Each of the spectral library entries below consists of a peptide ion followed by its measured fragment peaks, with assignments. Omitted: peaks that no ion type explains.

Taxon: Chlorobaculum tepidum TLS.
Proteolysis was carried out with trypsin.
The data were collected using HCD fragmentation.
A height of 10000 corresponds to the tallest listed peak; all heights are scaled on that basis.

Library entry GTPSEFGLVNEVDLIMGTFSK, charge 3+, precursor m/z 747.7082
m/z:201.123 rel:1364 ion:int EV-28
m/z:214.118 rel:1077 ion:int VN
m/z:216.098 rel:832 ion:int NE-28
m/z:216.134 rel:746 ion:y2-18
m/z:226.082 rel:1038 ion:int NE-18
m/z:229.118 rel:1064 ion:int EV
m/z:234.145 rel:2455 ion:y2
m/z:244.093 rel:2367 ion:int NE
m/z:272.106 rel:675 ion:int MGT-18
m/z:290.117 rel:726 ion:int MGT
m/z:296.124 rel:2064 ion:int PSE-18
m/z:314.135 rel:1836 ion:int PSE
m/z:342.202 rel:789 ion:int DLI
m/z:343.161 rel:2028 ion:b4
m/z:381.214 rel:2791 ion:y3
m/z:393.177 rel:724 ion:int GTFS
m/z:454.194 rel:890 ion:b5-18
m/z:458.187 rel:1177 ion:int NEVD
m/z:461.203 rel:1434 ion:int PSEF
m/z:482.261 rel:1533 ion:y4
m/z:518.224 rel:1102 ion:int PSEFG
m/z:521.271 rel:1532 ion:y5-18
m/z:539.283 rel:6646 ion:y5
m/z:631.309 rel:3652 ion:int PSEFGL
m/z:652.314 rel:856 ion:y6-18
m/z:670.323 rel:10000 ion:y6
m/z:765.396 rel:950 ion:y7-18
m/z:771.367 rel:1534 ion:b8-18
m/z:783.407 rel:5347 ion:y7
m/z:789.374 rel:922 ion:b8
m/z:870.433 rel:1604 ion:b9-18
m/z:888.447 rel:668 ion:b9
m/z:896.491 rel:2756 ion:y8
m/z:993.503 rel:862 ion:y18^2+
m/z:1011.517 rel:8003 ion:y9
m/z:1110.589 rel:2411 ion:y10
m/z:1239.626 rel:775 ion:y11
m/z:1345.629 rel:1072 ion:b13
m/z:1353.667 rel:1293 ion:y12
Estimated confidence: 0.99

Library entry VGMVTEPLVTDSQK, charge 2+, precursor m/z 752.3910
m/z:183.113 rel:640 ion:int VT-18
m/z:183.149 rel:938 ion:int PL-28
m/z:189.069 rel:698 ion:int GM
m/z:201.123 rel:587 ion:int VT
m/z:211.144 rel:1252 ion:int PL
m/z:216.097 rel:569 ion:int SQ
m/z:258.145 rel:643 ion:y2-17
m/z:260.142 rel:464 ion:a3
m/z:288.137 rel:3259 ion:b3
m/z:310.212 rel:939 ion:int PLV
m/z:362.204 rel:1862 ion:y3
m/z:389.186 rel:403 ion:int GMVT
m/z:411.260 rel:536 ion:int PLVT
m/z:444.245 rel:619 ion:y8^2+
m/z:477.231 rel:750 ion:y4
m/z:526.288 rel:1125 ion:int PLVTD
m/z:578.278 rel:3071 ion:y5
m/z:677.346 rel:1709 ion:y6
m/z:790.429 rel:567 ion:y7
m/z:869.473 rel:550 ion:y8-18
m/z:870.462 rel:417 ion:y8-17
m/z:887.483 rel:10000 ion:y8
m/z:998.520 rel:935 ion:y9-18
m/z:1016.527 rel:1135 ion:y9
m/z:1117.574 rel:4297 ion:y10
m/z:1216.642 rel:912 ion:y11
Estimated confidence: 0.99

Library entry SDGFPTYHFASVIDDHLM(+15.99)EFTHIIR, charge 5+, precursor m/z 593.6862
m/z:203.066 rel:10000 ion:b2
m/z:260.087 rel:6797 ion:b3
m/z:269.676 rel:2871 ion:y4^2+
m/z:288.202 rel:2446 ion:y2
m/z:368.121 rel:1619 ion:int DDH
m/z:401.287 rel:3738 ion:y3
m/z:402.176 rel:1750 ion:int TYH
m/z:499.230 rel:3850 ion:int PTYH
m/z:538.346 rel:4211 ion:y4
m/z:639.391 rel:3245 ion:y5
m/z:656.847 rel:1975 ion:y10^2+
m/z:682.358 rel:1654 ion:y11-64^2+
m/z:714.361 rel:1693 ion:y11^2+
m/z:733.032 rel:2617 ion:y18^3+
m/z:739.871 rel:2244 ion:y12-64^2+
m/z:771.870 rel:3201 ion:y12^2+
m/z:786.466 rel:2172 ion:y6
m/z:796.414 rel:2356 ion:y13-64^2+
m/z:821.072 rel:2123 ion:y20^3+
m/z:828.411 rel:4055 ion:y13^2+
m/z:889.461 rel:2686 ion:y15-64^2+
m/z:889.968 rel:3359 ion:y15-64^2+ iso1
m/z:915.504 rel:4226 ion:y7
m/z:921.458 rel:3398 ion:y15^2+
m/z:924.982 rel:2854 ion:y16-64^2+
m/z:956.985 rel:2556 ion:y16^2+
m/z:957.481 rel:4385 ion:y16^2+ iso1
m/z:1030.520 rel:2246 ion:y17^2+
m/z:1031.017 rel:3291 ion:y17^2+ iso1
m/z:1062.533 rel:2969 ion:y8
m/z:1111.628 rel:3115 ion:y9-64
m/z:1175.629 rel:2496 ion:y9
Estimated confidence: 0.99